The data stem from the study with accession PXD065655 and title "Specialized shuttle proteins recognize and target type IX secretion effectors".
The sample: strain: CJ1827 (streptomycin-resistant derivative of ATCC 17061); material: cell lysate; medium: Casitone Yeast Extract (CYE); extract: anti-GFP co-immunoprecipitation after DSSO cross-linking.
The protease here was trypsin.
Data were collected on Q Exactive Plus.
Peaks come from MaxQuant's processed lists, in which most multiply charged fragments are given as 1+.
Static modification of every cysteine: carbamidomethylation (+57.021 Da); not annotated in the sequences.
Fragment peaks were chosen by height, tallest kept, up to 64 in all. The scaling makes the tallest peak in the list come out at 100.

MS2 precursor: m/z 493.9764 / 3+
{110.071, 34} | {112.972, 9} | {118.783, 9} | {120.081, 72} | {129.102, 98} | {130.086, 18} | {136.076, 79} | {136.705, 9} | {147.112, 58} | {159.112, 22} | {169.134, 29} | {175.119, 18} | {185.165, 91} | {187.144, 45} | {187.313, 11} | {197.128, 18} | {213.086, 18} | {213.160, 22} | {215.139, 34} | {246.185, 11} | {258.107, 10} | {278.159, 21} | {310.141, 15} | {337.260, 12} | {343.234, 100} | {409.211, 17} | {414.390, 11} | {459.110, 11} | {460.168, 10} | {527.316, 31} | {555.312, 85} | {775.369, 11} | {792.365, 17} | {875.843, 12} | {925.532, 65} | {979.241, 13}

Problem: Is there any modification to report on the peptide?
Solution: No, nothing to report.

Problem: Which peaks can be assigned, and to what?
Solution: y1 147.112; y3 343.234; y5 555.312; y5++ 278.159; y9 925.532; y10++ 527.316; b2 213.160; y1-H2O 129.102; y1-NH3 130.086; a2 185.165; internal PV-CO 169.134; internal LT-CO 187.144; internal PV 197.128; internal PD 213.086; internal LT 215.139; internal PDP 310.141

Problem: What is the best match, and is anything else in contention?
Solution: VLTIKGTVLPDPVK
How sure: 0.99

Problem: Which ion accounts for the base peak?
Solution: The peak at m/z 343.234 is the ion y3, which here means the last 3 residues (PVK), charge 1+.